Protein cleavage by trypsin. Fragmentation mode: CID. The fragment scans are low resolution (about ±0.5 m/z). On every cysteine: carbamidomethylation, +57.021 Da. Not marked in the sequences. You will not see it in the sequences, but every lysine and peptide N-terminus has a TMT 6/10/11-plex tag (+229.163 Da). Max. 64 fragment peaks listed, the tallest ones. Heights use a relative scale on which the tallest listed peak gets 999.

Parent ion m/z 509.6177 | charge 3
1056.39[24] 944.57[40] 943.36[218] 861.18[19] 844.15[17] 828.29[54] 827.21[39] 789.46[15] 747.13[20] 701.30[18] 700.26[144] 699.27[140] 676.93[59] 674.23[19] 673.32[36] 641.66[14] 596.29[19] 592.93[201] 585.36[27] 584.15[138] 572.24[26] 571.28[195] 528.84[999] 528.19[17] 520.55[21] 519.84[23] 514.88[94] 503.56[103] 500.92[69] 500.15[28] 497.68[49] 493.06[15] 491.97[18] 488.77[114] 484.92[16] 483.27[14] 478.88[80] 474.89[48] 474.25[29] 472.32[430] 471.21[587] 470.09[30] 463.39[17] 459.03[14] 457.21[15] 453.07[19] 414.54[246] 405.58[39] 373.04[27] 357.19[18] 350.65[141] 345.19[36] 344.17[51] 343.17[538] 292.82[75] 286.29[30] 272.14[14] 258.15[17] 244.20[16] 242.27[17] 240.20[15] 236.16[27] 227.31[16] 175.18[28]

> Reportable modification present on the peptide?
No, there is none to report.

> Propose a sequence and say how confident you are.
1. ELVEQDIQPAR, very high, 99%

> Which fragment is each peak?
b7²⁺ 528.84
y4 471.21
y3 343.17
b5²⁺ or y7²⁺ 414.54
b6 943.36
b8²⁺ 592.93
b3 571.28
b4 700.26
y6²⁺ or b4²⁺ 350.65
y6 699.27
y5 584.15
prec-H2O³⁺ 503.56
y8²⁺ 478.88
y5²⁺ 292.82
b10²⁺ 676.93
b5 828.29
y7 827.21
y1 175.18
y4²⁺ 236.16
b3 isotope 572.24
b7 1056.39
b4 isotope 701.30

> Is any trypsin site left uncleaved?
Missed sites: 0.

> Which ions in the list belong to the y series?
y1, y3, y4, y5, y6, y7 and y8.

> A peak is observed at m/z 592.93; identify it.
m/z 592.93 corresponds to b8²⁺, i.e. the first 8 residues (ELVEQDIQ), charge 2+.